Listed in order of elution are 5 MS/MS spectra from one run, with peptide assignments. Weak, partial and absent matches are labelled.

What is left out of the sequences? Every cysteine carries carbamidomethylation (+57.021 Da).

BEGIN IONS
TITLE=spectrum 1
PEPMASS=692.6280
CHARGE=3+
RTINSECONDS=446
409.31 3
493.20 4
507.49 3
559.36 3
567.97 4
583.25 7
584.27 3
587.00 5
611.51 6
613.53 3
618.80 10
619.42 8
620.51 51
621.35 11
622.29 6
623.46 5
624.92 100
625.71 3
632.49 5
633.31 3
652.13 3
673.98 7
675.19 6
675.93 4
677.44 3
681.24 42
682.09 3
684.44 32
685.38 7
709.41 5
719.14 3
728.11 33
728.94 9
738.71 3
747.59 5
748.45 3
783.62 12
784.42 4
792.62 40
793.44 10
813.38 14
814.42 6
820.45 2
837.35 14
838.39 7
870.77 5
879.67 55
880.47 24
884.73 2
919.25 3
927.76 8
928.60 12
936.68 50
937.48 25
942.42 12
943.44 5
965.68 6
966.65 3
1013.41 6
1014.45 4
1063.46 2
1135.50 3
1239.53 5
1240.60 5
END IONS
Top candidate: GFNCE[+14.0157]SKPEAEETCFD[+14.0157]K
Confidence: medium
Runners-up: GFNCE[+14.0157]SKPEAEE[+14.0157]TCFDK (very low)
Protein: Fibronectin (FN1, P02751)
Protein positions: 84-100
Species: Homo sapiens
Peak identities for the leading candidate: [(567.97, "b10²⁺"), (583.25, "y4"), (584.27, "y4 13C"), (618.80, "y15-H2O³⁺"), (620.51, "y10²⁺"), (624.92, "y15³⁺"), (632.49, "b11²⁺"), (681.24, "a6"), (684.44, "y11²⁺ or y5"), (709.41, "b6"), (728.11, "y12²⁺"), (813.38, "y6"), (814.42, "y6 13C"), (837.35, "b7"), (838.39, "b7 13C"), (879.67, "y14²⁺"), (936.68, "y15²⁺"), (942.42, "y7"), (943.44, "y7 13C"), (1013.41, "y8"), (1014.45, "y8 13C"), (1063.46, "b9"), (1239.53, "y10")]

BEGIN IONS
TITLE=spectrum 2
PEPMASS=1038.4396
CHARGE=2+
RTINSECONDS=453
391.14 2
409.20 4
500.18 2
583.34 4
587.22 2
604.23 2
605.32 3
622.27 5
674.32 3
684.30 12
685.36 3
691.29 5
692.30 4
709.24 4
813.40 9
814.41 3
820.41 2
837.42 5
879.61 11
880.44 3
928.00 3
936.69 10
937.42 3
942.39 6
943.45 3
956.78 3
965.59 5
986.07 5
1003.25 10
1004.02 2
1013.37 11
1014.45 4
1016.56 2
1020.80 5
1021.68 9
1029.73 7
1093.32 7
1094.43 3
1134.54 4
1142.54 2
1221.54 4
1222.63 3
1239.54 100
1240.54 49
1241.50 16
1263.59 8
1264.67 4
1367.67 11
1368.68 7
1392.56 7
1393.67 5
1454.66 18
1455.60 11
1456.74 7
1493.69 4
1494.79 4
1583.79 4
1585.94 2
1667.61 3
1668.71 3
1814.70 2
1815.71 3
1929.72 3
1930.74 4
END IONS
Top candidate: not identified

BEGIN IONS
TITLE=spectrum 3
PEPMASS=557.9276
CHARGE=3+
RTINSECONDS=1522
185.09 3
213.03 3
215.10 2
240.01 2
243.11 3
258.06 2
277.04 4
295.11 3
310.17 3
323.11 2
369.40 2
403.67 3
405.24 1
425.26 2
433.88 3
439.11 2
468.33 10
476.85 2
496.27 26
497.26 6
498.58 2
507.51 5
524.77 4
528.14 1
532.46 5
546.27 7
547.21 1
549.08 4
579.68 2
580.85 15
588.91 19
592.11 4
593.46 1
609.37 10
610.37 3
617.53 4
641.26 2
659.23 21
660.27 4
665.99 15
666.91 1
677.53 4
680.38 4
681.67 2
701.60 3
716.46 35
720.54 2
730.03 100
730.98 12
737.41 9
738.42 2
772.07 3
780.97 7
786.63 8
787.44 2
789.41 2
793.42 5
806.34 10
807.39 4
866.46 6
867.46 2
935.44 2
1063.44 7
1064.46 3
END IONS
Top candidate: QNCE[+14.0157]LFEQLGEYK
Confidence: fairly high
Calculated monoisotopic mass: 1670.7610 Da
Protein: Albumin (ALB, P02768)
Protein positions: 414-426
Species: Homo sapiens
Peak identities: [(215.10, "a2"), (243.11, "b2"), (310.17, "y2"), (403.67, "b6²⁺"), (433.88, "y7²⁺"), (468.33, "b7²⁺"), (496.27, "y4"), (497.26, "y4 13C"), (507.51, "y8²⁺"), (546.27, "b4"), (547.21, "b4 13C"), (588.91, "b9²⁺"), (609.37, "y5"), (610.37, "y5 13C"), (659.23, "b5"), (660.27, "b5 13C"), (737.41, "y6"), (738.42, "y6 13C"), (806.34, "b6"), (807.39, "b6 13C"), (866.46, "y7"), (867.46, "y7 13C"), (935.44, "b7"), (1063.44, "b8"), (1064.46, "b8 13C")]

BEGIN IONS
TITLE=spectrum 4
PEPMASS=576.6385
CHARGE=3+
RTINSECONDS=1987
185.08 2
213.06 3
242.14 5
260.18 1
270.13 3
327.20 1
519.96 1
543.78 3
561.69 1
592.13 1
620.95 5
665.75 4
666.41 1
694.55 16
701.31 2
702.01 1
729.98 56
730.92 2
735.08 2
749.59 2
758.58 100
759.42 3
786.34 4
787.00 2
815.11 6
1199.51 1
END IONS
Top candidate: VIGAGEFGE[+14.0157]VYKGM[+15.9949]LK
Confidence: very low
Runners-up: VIGAGE[+14.0157]FGEVYKGM[+15.9949]LK (very low)
Peak identities for the leading candidate: [(185.08, "a2"), (213.06, "b2"), (270.13, "b3"), (543.78, "y15³⁺"), (665.75, "y11²⁺"), (694.55, "y12²⁺"), (729.98, "y13²⁺"), (758.58, "y14²⁺"), (815.11, "y15²⁺")]

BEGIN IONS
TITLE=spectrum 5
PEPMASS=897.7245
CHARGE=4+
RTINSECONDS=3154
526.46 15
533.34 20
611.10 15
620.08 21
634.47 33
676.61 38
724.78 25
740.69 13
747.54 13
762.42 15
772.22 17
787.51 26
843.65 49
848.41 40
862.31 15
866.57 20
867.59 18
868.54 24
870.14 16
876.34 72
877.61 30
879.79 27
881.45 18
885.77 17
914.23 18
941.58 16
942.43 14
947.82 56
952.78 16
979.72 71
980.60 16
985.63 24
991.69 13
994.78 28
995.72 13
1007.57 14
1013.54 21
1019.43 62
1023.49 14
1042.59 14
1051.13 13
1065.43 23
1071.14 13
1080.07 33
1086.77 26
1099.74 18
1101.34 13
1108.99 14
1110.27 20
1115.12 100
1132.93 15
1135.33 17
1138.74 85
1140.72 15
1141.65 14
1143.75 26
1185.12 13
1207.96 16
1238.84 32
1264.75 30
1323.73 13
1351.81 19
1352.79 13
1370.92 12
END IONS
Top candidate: unidentified

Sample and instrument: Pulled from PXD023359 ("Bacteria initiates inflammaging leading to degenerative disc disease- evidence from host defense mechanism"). The sample comes from Homo sapiens. Enzyme used for proteolysis: trypsin. Tandem mass spectra were obtained on LTQ Orbitrap Velos by means of CID fragmentation. Fragment masses are of low resolution, good to about 0.5 m/z.